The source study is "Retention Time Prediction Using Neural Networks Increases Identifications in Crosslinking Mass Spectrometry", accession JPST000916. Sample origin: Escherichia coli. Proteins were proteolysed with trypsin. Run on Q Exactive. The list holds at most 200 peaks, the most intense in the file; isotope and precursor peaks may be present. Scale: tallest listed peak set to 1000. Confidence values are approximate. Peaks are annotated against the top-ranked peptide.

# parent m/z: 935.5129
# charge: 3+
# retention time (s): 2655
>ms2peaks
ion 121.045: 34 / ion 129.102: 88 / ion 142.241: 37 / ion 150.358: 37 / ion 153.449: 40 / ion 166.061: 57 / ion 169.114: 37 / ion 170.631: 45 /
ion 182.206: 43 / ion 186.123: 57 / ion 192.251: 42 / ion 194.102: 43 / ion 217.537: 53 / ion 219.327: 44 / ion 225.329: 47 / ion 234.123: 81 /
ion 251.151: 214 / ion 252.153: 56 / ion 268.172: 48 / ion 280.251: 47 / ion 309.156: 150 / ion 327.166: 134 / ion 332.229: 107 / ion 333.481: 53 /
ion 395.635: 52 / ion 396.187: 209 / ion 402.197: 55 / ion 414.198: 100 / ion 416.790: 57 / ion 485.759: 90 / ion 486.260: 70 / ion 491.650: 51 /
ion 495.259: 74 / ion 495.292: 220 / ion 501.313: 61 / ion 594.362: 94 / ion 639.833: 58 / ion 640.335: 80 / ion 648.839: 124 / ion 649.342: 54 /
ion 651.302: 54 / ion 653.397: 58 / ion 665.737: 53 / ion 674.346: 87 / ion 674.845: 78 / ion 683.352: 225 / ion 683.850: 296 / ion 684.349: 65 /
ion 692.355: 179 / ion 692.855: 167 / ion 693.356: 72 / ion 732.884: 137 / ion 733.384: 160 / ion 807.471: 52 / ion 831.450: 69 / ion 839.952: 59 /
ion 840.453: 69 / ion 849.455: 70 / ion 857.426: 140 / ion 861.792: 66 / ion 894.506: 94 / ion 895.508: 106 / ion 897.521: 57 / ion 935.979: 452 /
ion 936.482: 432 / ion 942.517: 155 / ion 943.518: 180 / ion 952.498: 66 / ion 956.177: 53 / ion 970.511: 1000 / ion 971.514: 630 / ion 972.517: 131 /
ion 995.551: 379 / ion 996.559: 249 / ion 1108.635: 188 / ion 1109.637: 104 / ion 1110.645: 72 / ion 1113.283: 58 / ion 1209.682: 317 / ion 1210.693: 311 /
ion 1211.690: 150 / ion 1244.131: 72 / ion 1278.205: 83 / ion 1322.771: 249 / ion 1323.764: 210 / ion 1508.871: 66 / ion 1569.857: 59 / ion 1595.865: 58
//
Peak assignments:
332.23 y3+ +GKK
495.29 y4+ +Y
594.36 y5+ +V
807.47 y7+ +NV
894.51 y8+ +S
995.55 y9+ +T
1108.64 y10+ +I
1209.68 y11+ +T
1322.77 y12+ +L
1508.87 y14+ +SV
251.15 b2+ +LH
857.43 b7+
970.51 b8+ +I
485.76 b8++
648.84 b11++ +PTQ
692.36 b12++ +S
1595.87 b14+ +VL
129.10 y1-H2O+
952.50 b8-H2O+
639.83 b11-H2O++
683.35 b12-H2O++
732.88 b13-H2O++
839.95 b15-H2O++
942.52 a8+
186.12 internal GK
309.16 internal PTQ-H2O
327.17 internal PTQ
402.20 internal TSNV
414.20 internal PTQS
252.15 b2+ iso1
486.26 b8++ iso1
640.34 b11-H2O++ iso1
649.34 b11++ iso1
683.85 b12-H2O++ iso1
684.35 b12-H2O++ iso2
692.86 b12++ iso1
693.36 b12++ iso2
733.38 b13-H2O++ iso1
840.45 b15-H2O++ iso1
895.51 y8+ iso1
943.52 a8+ iso1
971.51 b8+ iso1
972.52 b8+ iso2
996.56 y9+ iso1
1109.64 y10+ iso1
1110.65 y10+ iso2
1210.69 y11+ iso1
1211.69 y11+ iso2
1323.76 y12+ iso1
Possible peptides:
1. LHTYRDAIPTQSVLTITSNVVYGKK (99%)
Chemical formula: C126H206N34O38
Explained intensity: 72%
Bonds covered: 14 of 24
Protein: Formate acetyltransferase 1 (pflB, P09373)
Protein positions: 592-616
Taxon: Escherichia coli
Residues whose order the peaks leave open: L1-H2, T3-A7, P9-Q11, N19-V20, G23-K25